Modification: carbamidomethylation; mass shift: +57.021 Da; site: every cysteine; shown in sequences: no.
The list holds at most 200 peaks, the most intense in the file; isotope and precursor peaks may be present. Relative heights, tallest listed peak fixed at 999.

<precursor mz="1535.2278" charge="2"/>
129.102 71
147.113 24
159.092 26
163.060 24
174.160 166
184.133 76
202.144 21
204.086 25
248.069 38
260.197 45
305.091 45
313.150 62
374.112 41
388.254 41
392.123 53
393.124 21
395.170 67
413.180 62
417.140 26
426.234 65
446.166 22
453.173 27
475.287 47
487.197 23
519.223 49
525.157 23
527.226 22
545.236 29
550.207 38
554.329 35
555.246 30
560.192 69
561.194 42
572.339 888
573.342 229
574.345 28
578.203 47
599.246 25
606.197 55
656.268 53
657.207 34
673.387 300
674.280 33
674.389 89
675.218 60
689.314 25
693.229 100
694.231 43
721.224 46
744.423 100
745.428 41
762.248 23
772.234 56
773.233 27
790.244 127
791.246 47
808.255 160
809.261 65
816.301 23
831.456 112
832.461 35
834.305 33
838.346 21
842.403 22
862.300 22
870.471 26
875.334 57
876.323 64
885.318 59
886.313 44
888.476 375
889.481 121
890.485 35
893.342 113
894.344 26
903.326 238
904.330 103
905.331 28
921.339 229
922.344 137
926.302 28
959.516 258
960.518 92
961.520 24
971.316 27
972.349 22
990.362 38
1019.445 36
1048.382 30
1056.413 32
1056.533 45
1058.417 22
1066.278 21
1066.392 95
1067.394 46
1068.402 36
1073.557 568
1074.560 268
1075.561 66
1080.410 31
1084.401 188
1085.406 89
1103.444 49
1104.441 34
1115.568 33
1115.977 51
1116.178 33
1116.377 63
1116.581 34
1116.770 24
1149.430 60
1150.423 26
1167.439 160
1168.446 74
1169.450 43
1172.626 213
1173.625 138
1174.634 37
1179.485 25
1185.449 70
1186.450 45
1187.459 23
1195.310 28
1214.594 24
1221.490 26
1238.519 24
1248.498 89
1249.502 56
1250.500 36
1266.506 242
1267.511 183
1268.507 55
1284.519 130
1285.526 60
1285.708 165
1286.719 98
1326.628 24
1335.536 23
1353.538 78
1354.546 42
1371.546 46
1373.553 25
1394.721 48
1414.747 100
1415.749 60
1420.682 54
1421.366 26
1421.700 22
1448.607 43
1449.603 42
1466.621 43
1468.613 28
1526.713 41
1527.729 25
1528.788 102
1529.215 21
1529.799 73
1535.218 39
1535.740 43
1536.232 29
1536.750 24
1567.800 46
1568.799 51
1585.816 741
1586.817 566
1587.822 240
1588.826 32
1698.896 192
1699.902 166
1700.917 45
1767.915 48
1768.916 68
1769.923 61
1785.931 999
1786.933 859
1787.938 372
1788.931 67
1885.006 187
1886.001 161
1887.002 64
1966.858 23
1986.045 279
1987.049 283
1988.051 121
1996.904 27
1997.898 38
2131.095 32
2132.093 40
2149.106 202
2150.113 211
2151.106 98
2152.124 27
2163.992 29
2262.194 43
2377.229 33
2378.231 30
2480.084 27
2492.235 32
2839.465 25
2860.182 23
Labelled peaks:
147.113: y1
260.197: y2
388.254: y3
475.287: y4
572.339: y5
673.387: y6
744.423: y7
831.456: y8
888.476: y9
959.516: y10
1073.557: y11
1172.626: y12
1285.708: y13
1414.747: y14
1528.788: y15
1585.816: y16
1698.896: y17
1785.931: y18
1885.006: y19
1986.045: y20
2149.106: y21
2262.194: y22
2377.229: y23
2492.235: y24
248.069: b2
305.091: b3
392.123: b4
578.203: b5
693.229: b6
808.255: b7
921.339: b8
1084.401: b9
1185.449: b10
1284.519: b11
1371.546: b12
1996.904: b18
129.102: y1-H2O
554.329: y5-H2O
870.471: y9-H2O
1056.533: y11-NH3
1567.800: y16-H2O
1568.799: y16-NH3
1767.915: y18-H2O
1768.916: y18-NH3
2131.095: y21-H2O
374.112: b4-H2O
560.192: b5-H2O
675.218: b6-H2O
790.244: b7-H2O
903.326: b8-H2O
1066.392: b9-H2O
1167.439: b10-H2O
1266.506: b11-H2O
1353.538: b12-H2O
1466.621: b13-H2O
2480.084: b24-H2O
550.207: a5
893.342: a8
1056.413: a9
1526.713: p-NH3²⁺
1535.218: p²⁺
313.150: internal-PSQ
417.140: internal-WDD
426.234: internal-PSQI
446.166: internal-GSWD
159.092: W immonium
393.124: b4 isotope
561.194: b5-H2O isotope
573.342: y5 isotope
574.345: y5 2nd isotope
674.389: y6 isotope
694.231: b6 isotope
745.428: y7 isotope
791.246: b7-H2O isotope
809.261: b7 isotope
832.461: y8 isotope
889.481: y9 isotope
890.485: y9 2nd isotope
894.344: a8 isotope
904.330: b8-H2O isotope
905.331: b8-H2O 2nd isotope
922.344: b8 isotope
960.518: y10 isotope
961.520: y10 2nd isotope
1067.394: b9-H2O isotope
1068.402: b9-H2O 2nd isotope
1074.560: y11 isotope
1075.561: y11 2nd isotope
1085.406: b9 isotope
1168.446: b10-H2O isotope
1169.450: b10-H2O 2nd isotope
1173.625: y12 isotope
1174.634: y12 2nd isotope
1186.450: b10 isotope
1187.459: b10 2nd isotope
1267.511: b11-H2O isotope
1268.507: b11-H2O 2nd isotope
1285.526: b11 isotope
1286.719: y13 isotope
1354.546: b12-H2O isotope
1415.749: y14 isotope
1529.799: y15 isotope
1586.817: y16 isotope
1587.822: y16 2nd isotope
1588.826: y16 3rd isotope
1699.902: y17 isotope
1700.917: y17 2nd isotope
1769.923: y18-NH3 isotope
1786.933: y18 isotope
1787.938: y18 2nd isotope
1788.931: y18 3rd isotope
1886.001: y19 isotope
1887.002: y19 2nd isotope
1987.049: y20 isotope
1988.051: y20 2nd isotope
1997.898: b18 isotope
2132.093: y21-H2O isotope
2150.113: y21 isotope
2151.106: y21 2nd isotope
2152.124: y21 3rd isotope
2378.231: y23 isotope
Shortlist: {"SCGSWDDIYTVSIGNELVNAGSATPSQIK": "99%"}
Mods: only the fixed ones
Error: +0.4 ppm
Share of listed intensity explained: 84%
Bonds covered: 27 of 28
Protein: Cell surface mannoprotein MP65 (MP65, Q59XX2)
Order not shown by the fragments: S1-C2

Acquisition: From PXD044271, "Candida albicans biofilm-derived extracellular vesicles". Sample from Candida albicans. Experimental condition: strain: SC5314; material: biofilm-derived extracellular vesicles; medium: RPMI 1640 with HEPES; time: 48 h biofilm growth. Proteolysis: trypsin. MS used: Q Exactive HF.